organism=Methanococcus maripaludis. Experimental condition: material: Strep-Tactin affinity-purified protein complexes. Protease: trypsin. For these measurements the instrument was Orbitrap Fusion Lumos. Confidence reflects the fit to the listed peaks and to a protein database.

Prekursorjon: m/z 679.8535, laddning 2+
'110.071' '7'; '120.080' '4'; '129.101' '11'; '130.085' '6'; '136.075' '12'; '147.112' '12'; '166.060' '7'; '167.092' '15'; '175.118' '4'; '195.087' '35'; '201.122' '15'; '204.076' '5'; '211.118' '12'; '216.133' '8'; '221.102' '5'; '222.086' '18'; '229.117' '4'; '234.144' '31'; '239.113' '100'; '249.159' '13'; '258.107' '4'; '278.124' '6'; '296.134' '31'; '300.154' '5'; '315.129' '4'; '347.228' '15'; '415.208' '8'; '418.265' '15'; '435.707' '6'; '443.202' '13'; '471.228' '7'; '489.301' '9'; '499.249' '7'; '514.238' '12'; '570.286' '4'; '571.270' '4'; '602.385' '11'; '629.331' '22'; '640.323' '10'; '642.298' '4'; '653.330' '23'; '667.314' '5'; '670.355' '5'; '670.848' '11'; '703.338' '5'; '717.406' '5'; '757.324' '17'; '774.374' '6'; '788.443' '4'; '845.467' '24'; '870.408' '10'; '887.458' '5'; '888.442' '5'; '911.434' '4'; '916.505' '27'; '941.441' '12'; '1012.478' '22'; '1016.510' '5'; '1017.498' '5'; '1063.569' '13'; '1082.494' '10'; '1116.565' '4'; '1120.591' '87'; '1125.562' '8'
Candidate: THGFAGADLAALSK
Estimated confidence: 0.99
Competing matches: none found
Neutral mass: 1357.692 Da; Residues whose order the peaks leave open: none
Fragment ions: {"b2": 239.113, "y12": 1120.591, "HG internal": 195.087, "b3": 296.134, "y2": 234.144, "y10": 916.505, "y9": 845.467, "y13^2+": 629.331, "b11": 1012.478, "b8": 757.324, "y4": 418.265, "y3": 347.228, "HG-CO internal": 167.092, "LS internal": 201.122, "b4": 443.202, "y11": 1063.569, "y1": 147.112, "b10": 941.441, "a2": 211.118, "b5": 514.238, "y1-H2O": 129.101, "y6": 602.385, "prec-H2O^2+": 670.848, "b9": 870.408, "y5": 489.301, "a4": 415.208, "b12": 1125.562, "y2-H2O": 216.133, "imm. H": 110.071, "b10^2+": 471.228, "b3-H2O": 278.124, "y1-NH3": 130.085, "b9^2+": 435.707, "ADL internal": 300.154, "b2-H2O": 221.102, "y7": 717.406, "imm. F": 120.080, "DL internal": 229.117, "AGAD internal": 315.129, "b7": 642.298, "y8": 788.443}